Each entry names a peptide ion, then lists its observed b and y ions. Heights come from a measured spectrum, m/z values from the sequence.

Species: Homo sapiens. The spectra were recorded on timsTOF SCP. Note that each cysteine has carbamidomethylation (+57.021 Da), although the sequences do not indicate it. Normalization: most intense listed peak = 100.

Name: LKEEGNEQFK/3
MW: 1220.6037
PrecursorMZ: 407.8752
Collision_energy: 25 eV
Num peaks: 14
294.181 64 y2
371.229 51 b3
400.693 41 b7++
422.240 56 y3
464.722 98 b8++
500.271 23 b4
551.282 52 y4
554.767 100 y9++
557.293 49 b5
665.325 5 y5
722.347 48 y6
800.378 30 b7
851.389 39 y7
980.432 6 y8

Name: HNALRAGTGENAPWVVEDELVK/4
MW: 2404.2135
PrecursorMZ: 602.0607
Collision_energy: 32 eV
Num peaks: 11
359.265 63 y3
488.308 83 y4
561.276 100 b11++
592.331 58 b5
596.794 97 b12++
603.335 86 y5
642.845 23 y11++
732.377 70 y6
831.446 48 y7
930.514 90 y8
1192.582 26 b12

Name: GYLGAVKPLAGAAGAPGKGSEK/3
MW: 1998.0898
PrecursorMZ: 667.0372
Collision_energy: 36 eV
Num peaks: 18
351.693 45 y7++
391.198 33 b4
415.722 19 y9++
420.209 29 y4
451.241 85 y10++
462.235 9 b5
514.300 83 b11++
515.270 45 y12++
605.325 19 y6
655.857 65 y15++
702.378 100 y7
769.438 48 y17++
773.415 15 y8
830.437 44 y9
890.010 47 y20++
1027.594 27 b11
1029.532 23 y12
1098.631 15 b12

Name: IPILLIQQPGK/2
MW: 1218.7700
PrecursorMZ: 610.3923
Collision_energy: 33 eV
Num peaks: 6
437.312 100 b4
550.396 89 b5
670.388 47 y6
783.472 73 y7
791.539 70 b7
896.556 53 y8

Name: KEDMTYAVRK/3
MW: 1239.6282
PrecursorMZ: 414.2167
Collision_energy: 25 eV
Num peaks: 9
303.214 34 y2
402.282 64 y3
473.319 100 y4
504.212 85 b4
547.769 50 b9++
556.774 64 y9++
636.383 81 y5
737.430 42 y6
768.323 67 b6

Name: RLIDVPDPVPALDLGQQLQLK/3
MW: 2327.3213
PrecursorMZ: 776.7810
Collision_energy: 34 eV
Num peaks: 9
453.756 100 b8++
498.303 54 b4
501.340 75 y4
503.290 89 b9++
597.372 36 b5
662.385 85 y12++
809.452 49 b7
814.478 62 y7
1005.573 35 b9

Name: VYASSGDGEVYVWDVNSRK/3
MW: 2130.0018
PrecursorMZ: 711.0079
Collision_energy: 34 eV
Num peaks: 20
263.139 79 b2
334.176 63 b3
421.208 62 b4
502.270 100 y8++
504.289 52 y4
603.357 40 y5
718.384 31 y6
726.367 28 y12++
783.881 72 y13++
812.392 50 y14++
855.908 19 y15++
866.353 28 b9
899.424 65 y16++
904.464 49 y7
934.942 55 y17++
965.421 19 b10
1003.532 53 y8
1016.474 33 y18++
1128.484 13 b11
1265.664 49 y10

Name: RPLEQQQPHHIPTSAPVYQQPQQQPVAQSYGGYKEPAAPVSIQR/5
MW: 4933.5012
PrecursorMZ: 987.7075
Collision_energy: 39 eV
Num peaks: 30
385.730 78 y7++
469.775 58 y9++
489.262 43 b8++
503.294 49 y4
626.321 68 b10++
682.863 71 b11++
699.415 41 y6
731.389 67 b12++
736.896 92 y14++
770.452 32 y7
781.913 60 b13++
818.428 65 y15++
825.429 47 b14++
860.948 80 b15++
861.944 66 y16++
880.464 34 b7
938.542 50 y9
959.008 100 b17++
961.492 46 y18++
1040.540 84 b18++
1059.553 80 y20++
1067.584 37 y10
1104.569 57 b19++
1123.582 51 y21++
1168.598 67 b20++
1187.611 57 y22++
1251.634 30 b10
1251.640 48 y23++
1300.167 84 y24++
1345.183 54 b23++